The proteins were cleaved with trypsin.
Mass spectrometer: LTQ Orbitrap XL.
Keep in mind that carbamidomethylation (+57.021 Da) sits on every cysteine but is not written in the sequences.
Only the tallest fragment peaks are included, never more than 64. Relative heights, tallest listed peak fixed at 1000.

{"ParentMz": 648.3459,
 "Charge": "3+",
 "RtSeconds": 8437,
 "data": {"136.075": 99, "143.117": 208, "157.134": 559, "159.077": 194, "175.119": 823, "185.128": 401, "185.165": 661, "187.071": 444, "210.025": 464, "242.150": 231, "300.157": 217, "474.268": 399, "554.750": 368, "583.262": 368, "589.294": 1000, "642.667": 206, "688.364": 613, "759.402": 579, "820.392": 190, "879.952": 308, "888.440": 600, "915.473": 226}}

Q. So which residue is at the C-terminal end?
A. Arginine (R).

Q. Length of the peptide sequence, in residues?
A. Length: 17 residues.

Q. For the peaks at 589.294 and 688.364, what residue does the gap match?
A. Peak-to-peak difference 99.070; matches valine (V), residue mass 99.068.

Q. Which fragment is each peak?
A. a2 (157.134), internal DA-28 (159.077), y1 (175.119), b2 (185.128), internal DA (187.071), internal LQ (242.150), internal EAV (300.157), y4 (474.268), y5 (589.294), p-17^3 (642.667), y6 (688.364), y7 (759.402), y15^2 (879.952), y8 (888.440), y16^2 (915.473)

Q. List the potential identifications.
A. LAESRKELQEAVDALDR
Estimated confidence: 0.99

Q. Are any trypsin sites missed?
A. The number of missed sites is 2: after R5 and K6.

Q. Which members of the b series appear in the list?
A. b2.